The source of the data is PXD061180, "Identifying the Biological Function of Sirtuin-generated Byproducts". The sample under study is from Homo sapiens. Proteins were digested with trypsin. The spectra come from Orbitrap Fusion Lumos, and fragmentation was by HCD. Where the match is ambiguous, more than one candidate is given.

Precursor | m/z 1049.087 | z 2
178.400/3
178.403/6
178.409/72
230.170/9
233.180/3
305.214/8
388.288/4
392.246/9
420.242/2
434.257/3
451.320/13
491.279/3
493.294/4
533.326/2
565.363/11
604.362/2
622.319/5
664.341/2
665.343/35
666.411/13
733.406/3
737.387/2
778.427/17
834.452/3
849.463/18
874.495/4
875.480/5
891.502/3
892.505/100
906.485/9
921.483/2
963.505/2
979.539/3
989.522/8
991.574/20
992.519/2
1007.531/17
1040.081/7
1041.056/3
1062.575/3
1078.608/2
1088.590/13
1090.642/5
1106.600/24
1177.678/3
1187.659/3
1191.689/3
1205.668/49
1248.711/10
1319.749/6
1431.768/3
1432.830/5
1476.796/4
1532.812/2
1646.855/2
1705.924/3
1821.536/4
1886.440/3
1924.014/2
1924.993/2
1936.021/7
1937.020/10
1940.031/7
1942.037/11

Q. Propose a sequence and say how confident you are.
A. [TMTpro]-STGDIAGTVVPETNK[TMTpro]
Confidence: secure, 99%

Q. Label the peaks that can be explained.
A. cleaved tag = 305.214, b1 = 392.246, y1 = 451.320, b2 = 493.294, y2 = 565.363, b4 = 665.343, y3 = 666.411, b5 = 778.427, b6 = 849.463, y5-H2O = 874.495, y5-NH3 = 875.480, y5 = 892.505, b7 = 906.485, a8 = 979.539, b8-H2O = 989.522, y6 = 991.574, b8 = 1007.531, prec-H2O(2+) = 1040.081, a9 = 1078.608, b9-H2O = 1088.590, y7 = 1090.642, b9 = 1106.600, a10 = 1177.678, b10-H2O = 1187.659, y8 = 1191.689, b10 = 1205.668, y9 = 1248.711, y10 = 1319.749, b12 = 1431.768, y11 = 1432.830, b13 = 1532.812, b14 = 1646.855, y14 = 1705.924

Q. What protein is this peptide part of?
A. Tight junction protein 2 (TJP2, Q9UDY2), residues 461 to 475.